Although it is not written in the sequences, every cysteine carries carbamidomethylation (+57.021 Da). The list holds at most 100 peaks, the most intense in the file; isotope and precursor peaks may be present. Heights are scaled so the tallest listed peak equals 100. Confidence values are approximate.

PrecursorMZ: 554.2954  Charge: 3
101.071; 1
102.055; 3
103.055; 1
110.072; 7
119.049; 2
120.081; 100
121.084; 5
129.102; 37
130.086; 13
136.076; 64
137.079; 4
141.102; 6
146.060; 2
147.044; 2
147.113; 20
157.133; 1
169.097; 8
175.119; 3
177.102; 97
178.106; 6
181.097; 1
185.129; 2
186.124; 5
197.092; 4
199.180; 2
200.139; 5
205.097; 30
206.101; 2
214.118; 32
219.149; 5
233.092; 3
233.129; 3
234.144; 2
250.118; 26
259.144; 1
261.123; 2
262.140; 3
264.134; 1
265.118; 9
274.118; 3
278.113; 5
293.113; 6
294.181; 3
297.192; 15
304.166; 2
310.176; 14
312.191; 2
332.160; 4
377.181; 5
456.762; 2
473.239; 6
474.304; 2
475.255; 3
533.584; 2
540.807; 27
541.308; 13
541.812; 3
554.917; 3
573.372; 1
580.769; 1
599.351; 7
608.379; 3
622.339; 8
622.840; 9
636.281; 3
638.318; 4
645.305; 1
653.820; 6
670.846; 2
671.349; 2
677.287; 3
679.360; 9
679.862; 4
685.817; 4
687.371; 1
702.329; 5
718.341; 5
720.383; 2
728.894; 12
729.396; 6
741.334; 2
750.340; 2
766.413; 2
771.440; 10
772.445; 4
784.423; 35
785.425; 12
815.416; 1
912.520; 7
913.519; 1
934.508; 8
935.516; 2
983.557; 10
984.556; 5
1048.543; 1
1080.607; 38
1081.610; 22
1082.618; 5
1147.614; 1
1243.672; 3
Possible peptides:
1. GFVNYPAKPTLYYK	0.99
Modifications: none
Mass error: -1.0 ppm
Bond coverage: 11 of 13
From protein: Beta-2-glycoprotein 1 (APOH, P02749)
Position in protein: 214-227
Taxon: Homo sapiens
Observed mass: 1659.864 Da
Order taken from the database: G1-F2, T10-L11
Peak identities:
* 120.08 = imm F
* 121.08 = imm F+i
* 129.10 = y1-H2O
* 130.09 = y1-NH3
* 136.08 = imm Y
* 137.08 = imm Y+i
* 141.10 = int PA-CO
* 147.11 = y1
* 169.10 = int PA
* 177.10 = a2
* 178.11 = a2+i
* 186.12 = int VN-CO
* 200.14 = int AK
* 205.10 = b2
* 206.10 = b2+i
* 214.12 = int VN
* 233.13 = int YP-CO
* 250.12 = int NY-CO
* 261.12 = int YP
* 278.11 = int NY
* 294.18 = int PTL-H2O
* 297.19 = int PAK
* 304.17 = b3
* 310.18 = y2
* 312.19 = int PTL
* 332.16 = int YPA
* 377.18 = int VNY
* 456.76 = y7^2
* 473.24 = y3
* 475.26 = int PTLY
* 540.81 = y9^2
* 541.31 = y9^2+i
* 541.81 = y9^2+2i
* 608.38 = int PAKPTL
* 622.34 = y10^2
* 622.84 = y10^2+i
* 638.32 = int PTLYY
* 670.85 = y11-NH3^2
* 671.35 = y11-NH3^2+i
* 679.36 = y11^2
* 679.86 = y11^2+i
* 687.37 = y5
* 720.38 = y12-NH3^2
* 728.89 = y12^2
* 729.40 = y12^2+i
* 766.41 = y6-H2O
* 784.42 = y6
* 785.43 = y6+i
* 912.52 = y7
* 913.52 = y7+i
* 983.56 = y8
* 984.56 = y8+i
* 1080.61 = y9
* 1081.61 = y9+i
* 1082.62 = y9+2i
* 1243.67 = y10

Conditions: Species sampled: Homo sapiens. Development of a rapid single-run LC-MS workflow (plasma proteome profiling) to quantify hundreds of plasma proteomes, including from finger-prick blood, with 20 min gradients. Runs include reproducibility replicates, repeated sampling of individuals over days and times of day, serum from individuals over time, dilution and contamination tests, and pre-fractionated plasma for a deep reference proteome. The sample: extract: depleted plasma, basic reversed-phase peptide fraction; fraction: 5. Dissociation method: HCD.